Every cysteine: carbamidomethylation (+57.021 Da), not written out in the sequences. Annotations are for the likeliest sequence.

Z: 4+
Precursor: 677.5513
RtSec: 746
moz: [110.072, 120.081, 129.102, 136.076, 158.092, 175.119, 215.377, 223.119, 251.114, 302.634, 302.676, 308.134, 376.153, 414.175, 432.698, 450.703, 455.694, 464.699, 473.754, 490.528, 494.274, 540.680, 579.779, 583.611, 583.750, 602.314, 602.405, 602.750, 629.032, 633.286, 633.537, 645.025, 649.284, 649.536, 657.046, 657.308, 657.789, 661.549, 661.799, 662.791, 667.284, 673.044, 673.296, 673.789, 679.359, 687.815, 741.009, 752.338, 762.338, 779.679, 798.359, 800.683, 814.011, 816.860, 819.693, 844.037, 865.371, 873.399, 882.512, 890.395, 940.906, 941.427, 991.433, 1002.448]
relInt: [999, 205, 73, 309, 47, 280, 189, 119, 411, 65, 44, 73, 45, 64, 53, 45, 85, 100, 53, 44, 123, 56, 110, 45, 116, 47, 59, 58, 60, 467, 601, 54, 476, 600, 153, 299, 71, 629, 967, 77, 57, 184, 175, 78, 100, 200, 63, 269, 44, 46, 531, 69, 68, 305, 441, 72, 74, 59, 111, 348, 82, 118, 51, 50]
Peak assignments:
- y1, 175.12
- y4, 494.27
- y7, 873.40
- y8, 1002.45
- y9++, 579.78
- y11++, 687.82
- y12++, 752.34
- y13++, 816.86
- y14++, 890.40
- y15++, 940.91
- y16++, 991.43
- y18+++, 762.34
- y19+++, 800.68
- y20+++, 819.69
- y21+++, 865.37
- y21++++, 649.28
- b2, 251.11
- b3, 308.13
- b7++, 414.18
- b8++, 464.70
- b10++, 602.75
- b11++, 667.28
- y1-NH3, 158.09
- b8-H2O++, 455.69
- a2, 223.12
- precursor-CH4SO++++, 661.55
- precursor-H2O++++, 673.04
- precursor-NH3++++, 673.30
- imm H, 110.07
- imm F, 120.08
- imm Y, 136.08
- y21++++ isotope, 649.54
- precursor-CH4SO++++ isotope, 661.80
Matches:
* (ac)-AHGDRM(ox)TTFEESERESEYGYVR [near certain, 99%]
Chemical formula: C113H167N33O43S | Monoisotopic mass: 2706.1616 Da | Precursor mass error: +5.3 ppm | Protein match: V-type proton ATPase catalytic subunit A (LOC100842214, I1GVU2) | Position in protein: 2-23 | Organism: Brachypodium distachyon | Measured neutral mass: 2706.176 Da | Order taken from the database: R5-M6, S12-E13, S16-Y18, G19-V21

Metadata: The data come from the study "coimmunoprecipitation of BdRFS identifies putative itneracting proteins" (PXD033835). Source organism: Brachypodium distachyon. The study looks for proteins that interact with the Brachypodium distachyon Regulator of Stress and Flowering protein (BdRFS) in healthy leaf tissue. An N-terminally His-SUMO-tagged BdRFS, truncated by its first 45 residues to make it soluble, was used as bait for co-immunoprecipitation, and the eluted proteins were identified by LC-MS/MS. Sample conditions: material: leaf; health: healthy; extract: co-immunoprecipitation eluate, in-gel trypsin digest. Cleavage enzyme: trypsin. The mass spectrometer used was Q Exactive HF, with HCD as the fragmentation method.